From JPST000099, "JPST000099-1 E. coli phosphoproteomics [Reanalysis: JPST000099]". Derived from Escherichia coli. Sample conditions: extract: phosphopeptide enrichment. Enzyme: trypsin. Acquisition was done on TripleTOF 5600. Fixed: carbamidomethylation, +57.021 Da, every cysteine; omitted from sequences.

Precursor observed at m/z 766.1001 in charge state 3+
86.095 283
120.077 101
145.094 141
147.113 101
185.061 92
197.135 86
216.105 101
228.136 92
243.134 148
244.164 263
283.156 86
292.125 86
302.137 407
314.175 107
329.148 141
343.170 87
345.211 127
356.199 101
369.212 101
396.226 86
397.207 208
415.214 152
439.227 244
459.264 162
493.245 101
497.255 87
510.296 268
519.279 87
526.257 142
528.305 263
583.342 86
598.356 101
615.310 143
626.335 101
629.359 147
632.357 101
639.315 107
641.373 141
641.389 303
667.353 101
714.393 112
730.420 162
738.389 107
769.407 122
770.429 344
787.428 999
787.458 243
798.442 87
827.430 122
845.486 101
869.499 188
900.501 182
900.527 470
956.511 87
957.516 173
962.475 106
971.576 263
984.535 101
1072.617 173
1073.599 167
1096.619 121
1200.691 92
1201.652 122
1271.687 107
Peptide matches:
* TAELLLEVNLGATAIGTGLNTPK, near certain
Theoretical neutral mass: 2295.2686 Da; Intensity explained: 55%; Protein match: Aspartate ammonia-lyase (aspA, Q8XDS0); Taxon: Escherichia coli; Precursor neutral mass: 2295.278 Da
Annotation: 147.113: y1; 244.164: y2; 345.211: y3; 459.264: y4; 629.359: y6; 730.420: y7; 787.428: y8; 900.527: y9; 1072.617: y11; 714.393: y15^2; 302.137: b3; 415.214: b4; 528.305: b5; 641.389: b6; 770.429: b7; 869.499: b8; 1096.619: b10; 769.407: y8-H2O; 397.207: b4-H2O; 510.296: b5-H2O; 145.094: a2; 228.136: internal-NL; 243.134: internal-EL; 86.095: L/I immonium